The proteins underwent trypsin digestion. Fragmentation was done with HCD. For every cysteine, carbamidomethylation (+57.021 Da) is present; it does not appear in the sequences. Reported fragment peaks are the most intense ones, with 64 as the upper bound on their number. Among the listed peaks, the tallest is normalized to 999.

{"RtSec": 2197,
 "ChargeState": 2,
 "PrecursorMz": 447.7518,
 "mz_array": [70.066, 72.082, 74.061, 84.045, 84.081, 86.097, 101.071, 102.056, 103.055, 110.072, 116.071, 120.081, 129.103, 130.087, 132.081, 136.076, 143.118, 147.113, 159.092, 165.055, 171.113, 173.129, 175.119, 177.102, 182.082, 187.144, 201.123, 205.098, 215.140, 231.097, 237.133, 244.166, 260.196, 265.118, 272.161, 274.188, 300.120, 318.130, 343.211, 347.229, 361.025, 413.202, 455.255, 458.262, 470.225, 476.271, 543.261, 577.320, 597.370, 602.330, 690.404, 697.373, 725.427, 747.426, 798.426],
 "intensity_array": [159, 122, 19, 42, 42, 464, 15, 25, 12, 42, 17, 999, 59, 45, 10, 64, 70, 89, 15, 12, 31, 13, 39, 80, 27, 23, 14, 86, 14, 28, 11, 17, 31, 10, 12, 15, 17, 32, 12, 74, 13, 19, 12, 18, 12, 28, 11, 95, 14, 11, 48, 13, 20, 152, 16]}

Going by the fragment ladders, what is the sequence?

Taking the precursor at m/z 447.7518 with its charge of 2+, we get a neutral mass of 893.489 Da.

y series, C-terminal residue first, counted from water plus a proton (19.018):
y1 147.113: +128.095 = K
y2 260.196: +113.083 = L/I
y3 347.229: +87.033 = S
y4 476.271: +129.042 = E
y5 577.320: +101.049 = T
y6 690.404: +113.084 = L/I
y7 747.426: +57.022 = G
How far from the last y ion to MH+? 147.07 = F

With a calculated mass of 893.486 Da, FGLTESLK is the matched peptide. The ladders do not distinguish L from I.

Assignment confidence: 0.99
Marked peaks: 74.061 (imm(T)) | 84.045 (imm(E-H2O)) | 84.081 (imm(K-NH3)) | 86.097 (imm(L/I)) | 102.056 (imm(E)) | 120.081 (imm(F)) | 129.103 (y1-H2O) | 130.087 (y1-NH3) | 143.118 (int GL-CO) | 147.113 (y1) | 171.113 (int GL) | 173.129 (int SL-CO) | 177.102 (a2) | 187.144 (int LT-CO) | 201.123 (int SL) | 205.098 (b2) | 215.140 (int LT) | 231.097 (int TE) | 260.196 (y2) | 272.161 (int GLT) | 300.120 (int TES-H2O) | 318.130 (int TES) | 347.229 (y3) | 458.262 (y4-H2O) | 476.271 (y4) | 577.320 (y5) | 690.404 (y6) | 747.426 (y7)